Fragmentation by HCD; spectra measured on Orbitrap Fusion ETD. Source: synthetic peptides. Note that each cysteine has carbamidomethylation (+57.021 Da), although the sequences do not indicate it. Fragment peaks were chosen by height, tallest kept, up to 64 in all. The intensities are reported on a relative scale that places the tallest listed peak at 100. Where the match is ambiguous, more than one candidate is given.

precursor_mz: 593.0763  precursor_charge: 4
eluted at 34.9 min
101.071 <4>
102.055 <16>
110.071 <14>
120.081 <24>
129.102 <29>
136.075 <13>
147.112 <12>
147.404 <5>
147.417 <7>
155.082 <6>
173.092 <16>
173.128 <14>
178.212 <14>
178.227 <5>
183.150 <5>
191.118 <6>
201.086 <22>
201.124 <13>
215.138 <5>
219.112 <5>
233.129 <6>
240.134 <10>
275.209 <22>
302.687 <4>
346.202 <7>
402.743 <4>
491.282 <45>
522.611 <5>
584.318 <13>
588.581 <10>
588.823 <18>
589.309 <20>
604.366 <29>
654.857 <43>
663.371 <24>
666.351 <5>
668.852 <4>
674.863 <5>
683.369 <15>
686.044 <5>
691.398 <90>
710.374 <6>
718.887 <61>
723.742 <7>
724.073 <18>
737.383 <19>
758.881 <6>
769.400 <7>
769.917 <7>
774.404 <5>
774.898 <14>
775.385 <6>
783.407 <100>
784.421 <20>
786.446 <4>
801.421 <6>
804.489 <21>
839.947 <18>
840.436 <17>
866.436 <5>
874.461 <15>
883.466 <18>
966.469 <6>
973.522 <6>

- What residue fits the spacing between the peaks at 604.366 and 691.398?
  The observed gap, 87.032, agrees with the residue mass of serine (S), 87.032.

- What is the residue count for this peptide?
  It contains 20 residues.

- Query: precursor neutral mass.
  2368.276 Da, where the mass equals 4 times (m/z − 1.00728).

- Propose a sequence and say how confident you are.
  #1 AELNKQIVHFQQELSLSEKK, probability 99%

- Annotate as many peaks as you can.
  immonium Q 101.071
immonium E 102.055
immonium H 110.071
immonium F 120.081
y1-H2O 129.102
y1 147.112
a2 173.092
internal LS-CO 173.128
b2 201.086
internal LS 201.124
y2 275.209
y5++ 302.687
y6++ 346.202
y7++ 402.743
y4 491.282
b13+++ 522.611
prec-H2O++++ 588.581
prec-NH3++++ 588.823
b15+++ 589.309
y5 604.366
b11++ 654.857
b6-H2O 666.351
y11++ 668.852
y17+++ 686.044
y6 691.398
b12-NH3++ 710.374
b12++ 718.887
y18+++ 723.742
y12++ 737.383
b13-H2O++ 774.404
b13-NH3++ 774.898
b13++ 783.407
y7 804.489
b14++ 839.947
b14++ iso1 840.436
b15-H2O++ 874.461
b15++ 883.466

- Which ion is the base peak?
  Ion: b13++. m/z: 783.407. Corresponds to the first 13 residues (AELNKQIVHFQQE), charge 2+.

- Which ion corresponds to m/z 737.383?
  Peak at m/z 737.383, assigned y12++: the last 12 residues (HFQQELSLSEKK), charge 2+.

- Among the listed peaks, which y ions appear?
  y1, y2, y4, y5, y6, y7, y11, y12, y17 and y18.